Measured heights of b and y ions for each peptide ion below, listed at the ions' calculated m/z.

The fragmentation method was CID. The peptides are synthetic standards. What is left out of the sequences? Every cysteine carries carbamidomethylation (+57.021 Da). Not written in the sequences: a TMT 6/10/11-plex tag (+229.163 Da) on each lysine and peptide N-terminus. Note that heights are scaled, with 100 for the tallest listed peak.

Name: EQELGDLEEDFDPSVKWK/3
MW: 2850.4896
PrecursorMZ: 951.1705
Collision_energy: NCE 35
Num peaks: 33
359.213 2 b1+
376.276 4 y1+
460.310 2 y3++
487.271 2 b2+
509.844 3 y4++
553.360 2 y5++
562.355 6 y2+
601.887 100 y6++
616.314 5 b3+
659.400 2 y7++
729.398 5 b4+
732.934 13 y8++
786.419 2 b5+
790.448 3 y9++
854.969 4 y10++
901.446 19 b6+
919.613 20 y3+
976.032 8 y12++
1014.531 3 b7+
1018.681 2 y4+
1062.057 3 y14++
1105.713 1 y5+
1118.599 4 y15++
1143.573 5 b8+
1145.578 5 b16++
1202.766 12 y6+
1238.618 4 b17++
1247.149 2 y17++
1272.616 3 b9+
1317.793 1 y7+
1387.643 9 b10+
1534.711 1 b11+
1649.738 30 b12+

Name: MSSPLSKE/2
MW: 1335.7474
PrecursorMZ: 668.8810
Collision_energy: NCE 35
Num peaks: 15
361.211 38 b1+
401.747 2 y5++
445.263 2 y6++
448.243 33 b2+
505.318 21 y2+
535.275 53 b3+
592.350 36 y3+
595.354 100 b7++
632.328 6 b4+
705.434 6 y4+
745.412 18 b5+
802.487 89 y5+
832.444 11 b6+
889.519 31 y6+
976.551 70 y7+

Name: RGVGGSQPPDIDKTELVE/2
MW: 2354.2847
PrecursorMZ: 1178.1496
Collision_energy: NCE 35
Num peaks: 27
386.271 3 b1+
542.361 2 b3+
590.303 2 y5+
599.383 2 b4+
656.404 3 b5+
704.873 3 b12++
743.436 8 b6+
871.495 40 b7+
883.502 11 b13++
934.026 12 b14++
947.561 100 y6+
968.547 6 b8+
985.518 2 y17++
998.547 78 b15++
1055.089 73 b16++
1062.588 9 y7+
1065.600 4 b9+
1104.623 88 b17++
1180.627 21 b10+
1290.699 3 y9+
1293.711 6 b11+
1387.752 4 y10+
1408.738 100 b12+
1484.805 33 y11+
1756.917 1 y14+
1813.938 2 y15+
1970.028 3 y17+

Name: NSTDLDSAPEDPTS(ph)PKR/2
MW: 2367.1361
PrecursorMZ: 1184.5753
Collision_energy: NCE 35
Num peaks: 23
629.430 19 y3+
647.320 21 b4+
760.404 7 b5+
796.428 1 y4+
804.877 4 y12++
861.419 2 y13++
875.431 59 b6+
897.476 19 y5+
962.463 8 b7+
969.456 2 y15++
994.528 45 y6+
1012.972 5 y16++
1033.500 18 b8+
1097.520 2 b16++
1109.555 7 y7+
1130.553 7 b9+
1238.598 2 y8+
1259.595 9 b10+
1335.651 12 y9+
1374.622 100 b11+
1493.720 23 y11+
1572.723 2 b13+
1721.831 9 y13+

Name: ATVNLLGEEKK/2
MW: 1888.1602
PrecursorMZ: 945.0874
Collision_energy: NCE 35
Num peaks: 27
301.207 6 b1+
376.276 15 y1+
402.255 21 b2+
501.323 19 b3+
524.824 4 y5++
581.366 4 y6++
615.366 43 b4+
637.908 8 y7++
694.929 13 y8++
728.450 64 b5+
733.534 52 y2+
744.464 9 y9++
757.453 20 b10++
794.987 30 y10++
841.534 68 b6+
862.576 46 y3+
898.556 13 b7+
991.619 12 y4+
1027.599 34 b8+
1048.640 100 y5+
1156.641 24 b9+
1161.724 57 y6+
1274.808 23 y7+
1388.851 46 y8+
1487.920 13 y9+
1513.899 21 b10+
1588.967 20 y10+

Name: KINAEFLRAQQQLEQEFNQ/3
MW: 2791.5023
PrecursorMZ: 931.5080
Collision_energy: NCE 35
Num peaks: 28
408.188 5 y3+
507.821 5 b5++
537.230 2 y4+
581.355 2 b6++
587.428 1 b1+
637.897 2 b7++
665.289 5 y5+
700.512 1 b2+
715.948 11 b8++
751.466 7 b9++
759.868 1 y12++
794.332 2 y6+
815.496 21 b10++
816.410 18 y13++
879.525 20 b11++
885.592 1 b4+
907.416 2 y7+
943.554 22 b12++
1000.096 73 b13++
1014.635 2 b5+
1035.474 5 y8+
1064.618 57 b14++
1128.647 38 b15++
1163.533 2 y9+
1193.168 100 b16++
1266.702 81 b17++
1274.787 2 b7+
1323.724 38 b18++

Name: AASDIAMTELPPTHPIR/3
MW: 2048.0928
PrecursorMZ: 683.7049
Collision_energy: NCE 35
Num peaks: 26
301.207 1 b1+
360.711 2 y6++
385.256 8 y3+
409.238 32 y7++
522.315 5 y4+
530.301 1 y9++
574.303 8 b4+
580.825 8 y10++
623.362 3 y5+
646.345 4 y11++
687.387 7 b5+
720.415 12 y6+
738.406 3 y13++
758.425 27 b6+
795.919 1 y14++
817.468 100 y7+
832.929 10 b14++
874.954 2 y16++
889.465 13 b7+
930.552 9 y8+
937.998 4 b16++
990.513 2 b8+
1059.595 4 y9+
1119.555 10 b9+
1160.642 2 y10+
1232.639 13 b10+

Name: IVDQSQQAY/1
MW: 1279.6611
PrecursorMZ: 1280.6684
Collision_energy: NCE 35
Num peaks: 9
442.323 18 b2+
557.350 100 b3+
685.408 28 b4+
724.326 1 y6+
772.440 25 b5+
900.499 35 b6+
938.421 1 y8+
1028.557 59 b7+
1099.594 59 b8+

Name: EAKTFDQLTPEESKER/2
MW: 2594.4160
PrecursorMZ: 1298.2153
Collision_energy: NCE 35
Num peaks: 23
661.419 1 y3+
748.451 14 y4+
787.508 8 b3+
859.972 3 b11++
877.494 10 y5+
888.555 4 b4+
1035.624 4 b5+
1083.594 3 y14++
1103.589 31 y7+
1119.113 21 y15++
1150.651 100 b6+
1204.637 11 y8+
1211.159 19 b15++
1278.709 5 b7+
1317.721 5 y9+
1391.793 9 b8+
1445.780 47 y10+
1492.841 10 b9+
1560.807 5 y11+
1707.875 3 y12+
1718.937 4 b11+
1808.923 4 y13+
1847.979 5 b12+

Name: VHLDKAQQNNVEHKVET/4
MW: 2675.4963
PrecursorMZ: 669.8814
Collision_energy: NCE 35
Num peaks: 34
329.239 11 b1+
348.177 7 y3+
417.592 19 b7+++
421.750 19 y5++
460.278 19 b8+++
466.298 15 b2+
486.272 7 y6++
498.293 37 b9+++
526.337 26 b5++
535.806 56 y7++
536.307 89 b10+++
561.855 30 b6++
569.330 89 b11+++
579.382 52 b3+
592.827 11 y8++
612.344 63 b12+++
625.885 52 b7++
649.849 26 y9++
658.030 48 b13+++
661.706 48 y13+++
689.914 30 b8++
694.409 52 b4+
705.434 41 y4+
737.743 7 y15+++
746.935 37 b9++
777.907 15 y11++
783.429 41 y16+++
803.957 70 b10++
810.139 4 b15+++
842.493 67 y5+
853.491 52 b11++
918.012 100 b12++
971.536 37 y6+
1070.604 4 y7+

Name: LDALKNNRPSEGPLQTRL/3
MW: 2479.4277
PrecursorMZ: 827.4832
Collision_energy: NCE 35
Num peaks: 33
315.700 1 y5++
343.254 4 b1+
457.259 1 y8++
458.281 15 b2+
500.775 1 y9++
517.309 1 y4+
529.318 3 b3+
557.355 3 b6++
614.377 4 b7++
627.352 3 y11++
642.402 3 b4+
684.373 7 y12++
692.427 12 b8++
727.446 7 y6+
740.954 6 b9++
741.395 6 y13++
784.468 100 y7+
848.991 16 b11++
877.502 4 b12++
913.510 3 y8+
920.024 3 y14++
926.028 4 b13++
976.566 3 y15++
982.570 10 b14++
999.660 3 b5+
1000.542 3 y9+
1012.084 38 y16++
1046.599 7 b15++
1069.598 13 y17++
1097.123 6 b16++
1097.595 18 y10+
1113.703 3 b6+
1367.739 1 y12+